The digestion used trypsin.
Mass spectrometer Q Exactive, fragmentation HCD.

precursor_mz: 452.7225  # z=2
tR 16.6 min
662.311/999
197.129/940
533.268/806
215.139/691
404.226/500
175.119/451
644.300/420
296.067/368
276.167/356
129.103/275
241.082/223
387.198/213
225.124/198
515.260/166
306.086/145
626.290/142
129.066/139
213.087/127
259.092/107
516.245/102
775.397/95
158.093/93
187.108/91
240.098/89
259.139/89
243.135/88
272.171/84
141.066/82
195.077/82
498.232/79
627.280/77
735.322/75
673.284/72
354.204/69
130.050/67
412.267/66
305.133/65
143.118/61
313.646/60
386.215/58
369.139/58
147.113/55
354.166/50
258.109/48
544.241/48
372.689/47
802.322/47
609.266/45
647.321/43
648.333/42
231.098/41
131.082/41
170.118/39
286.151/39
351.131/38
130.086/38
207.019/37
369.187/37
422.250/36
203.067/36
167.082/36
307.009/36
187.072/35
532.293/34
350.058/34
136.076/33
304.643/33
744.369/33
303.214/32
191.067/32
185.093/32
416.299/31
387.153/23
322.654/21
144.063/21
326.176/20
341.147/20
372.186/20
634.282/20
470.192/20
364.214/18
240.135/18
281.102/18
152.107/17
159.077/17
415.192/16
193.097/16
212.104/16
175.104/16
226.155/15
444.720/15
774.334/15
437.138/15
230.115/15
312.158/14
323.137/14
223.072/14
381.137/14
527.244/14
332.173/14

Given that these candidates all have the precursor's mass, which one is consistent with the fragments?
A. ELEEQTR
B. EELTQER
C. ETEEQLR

The answer is A. The counts of b and y ions that match are 7 for A, 4 for B and 3 for C.

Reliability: near certain
Peaks accounted for:
m/z 175.119: y1
m/z 276.167: y2
m/z 404.226: y3
m/z 533.268: y4
m/z 662.311: y5
m/z 775.397: y6
m/z 243.135: b2
m/z 158.093: y1-NH3
m/z 259.139: y2-NH3
m/z 386.215: y3-H2O
m/z 387.198: y3-NH3
m/z 515.260: y4-H2O
m/z 516.245: y4-NH3
m/z 644.300: y5-H2O
m/z 322.654: y5-H2O 2+
m/z 225.124: b2-H2O
m/z 354.166: b3-H2O
m/z 215.139: a2
m/z 212.104: int QT-H2O
m/z 230.115: int QT
m/z 231.098: int EE-CO
m/z 240.098: int EQ-H2O
m/z 241.082: int EE-H2O
m/z 258.109: int EQ
m/z 259.092: int EE
m/z 369.139: int EEQ-H2O
m/z 387.153: int EEQ